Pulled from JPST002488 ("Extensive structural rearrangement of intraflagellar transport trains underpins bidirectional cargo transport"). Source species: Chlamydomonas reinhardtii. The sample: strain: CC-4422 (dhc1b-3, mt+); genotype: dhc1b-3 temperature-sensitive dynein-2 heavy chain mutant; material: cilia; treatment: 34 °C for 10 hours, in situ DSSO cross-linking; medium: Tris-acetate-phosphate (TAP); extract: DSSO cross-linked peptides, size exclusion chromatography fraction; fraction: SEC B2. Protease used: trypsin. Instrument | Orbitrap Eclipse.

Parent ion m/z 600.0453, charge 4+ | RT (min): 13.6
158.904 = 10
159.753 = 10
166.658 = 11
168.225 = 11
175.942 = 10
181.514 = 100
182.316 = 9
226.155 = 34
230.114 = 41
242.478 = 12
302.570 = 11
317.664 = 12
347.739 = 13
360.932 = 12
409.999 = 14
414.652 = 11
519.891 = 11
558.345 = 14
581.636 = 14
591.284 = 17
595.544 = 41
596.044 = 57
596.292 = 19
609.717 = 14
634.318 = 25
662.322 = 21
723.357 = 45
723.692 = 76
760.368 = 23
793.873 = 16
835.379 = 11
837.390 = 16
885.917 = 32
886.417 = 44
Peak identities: 230.114 is b2, 317.664 is y5++, 595.544 is precursor-H2O++++, 634.318 is y5, 723.357 is y19+++, 723.692 is y19+++ isotope, 793.873 is y13++, 837.390 is y14++, 885.917 is y15++, 886.417 is y15++ isotope
Possible sequences:
  TQTAPKPSPVRDPC[Carbamidomethyl]NNPENFK	0.90
Modifications: carbamidomethylation on C14
Elemental formula: C102H161N31O34S
Monoisotopic mass: 2396.1543 Da
Cleavages seen: 5 of 20
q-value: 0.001
Taxon: Chlamydomonas reinhardtii
Precursor neutral mass: 2396.152 Da
Residues whose order the peaks leave open: T1-Q2, T3-K6, P9-N16, P17-K21